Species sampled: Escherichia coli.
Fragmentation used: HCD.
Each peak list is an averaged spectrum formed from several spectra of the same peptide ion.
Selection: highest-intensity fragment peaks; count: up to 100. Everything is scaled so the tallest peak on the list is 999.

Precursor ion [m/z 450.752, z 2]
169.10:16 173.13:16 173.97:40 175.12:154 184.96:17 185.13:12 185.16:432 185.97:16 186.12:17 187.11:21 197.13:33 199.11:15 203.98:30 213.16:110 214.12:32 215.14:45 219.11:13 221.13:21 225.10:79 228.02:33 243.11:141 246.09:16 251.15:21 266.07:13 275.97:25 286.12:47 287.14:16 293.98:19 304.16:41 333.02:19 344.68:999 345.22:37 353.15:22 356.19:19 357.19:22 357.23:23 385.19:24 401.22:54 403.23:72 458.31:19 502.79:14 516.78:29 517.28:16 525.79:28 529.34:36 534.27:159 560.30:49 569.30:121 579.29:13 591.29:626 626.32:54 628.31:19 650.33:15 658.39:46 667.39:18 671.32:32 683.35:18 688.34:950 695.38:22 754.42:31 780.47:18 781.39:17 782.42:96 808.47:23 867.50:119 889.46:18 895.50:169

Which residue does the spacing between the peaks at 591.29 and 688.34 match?
The spacing comes out at 97.05. That corresponds to proline (P), residue mass 97.05.

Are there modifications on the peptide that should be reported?
The answer is no.

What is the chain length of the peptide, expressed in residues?
It contains 8 residues.

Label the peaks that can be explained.
y1+ +R 175.12; y2+ +E 304.16; y3+ +V 403.23; y4+ +M 534.27; y5+ +G 591.29; y6+ +P 688.34; y6++ 344.68; y7++ +L 401.22; b2+ +VL 213.16; y2-NH3+ 287.14; y6-NH3+ 671.32; a2+ 185.16; int(PGM) 286.12; int(PGMV) 385.19

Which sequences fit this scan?
VLPGMVER, near certain

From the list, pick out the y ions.
y1, y2, y3, y4, y5, y6 and y7.

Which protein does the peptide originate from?
NADP-dependent 3-hydroxy acid dehydrogenase YdfG (ydfG, P39831), residues 117 to 124.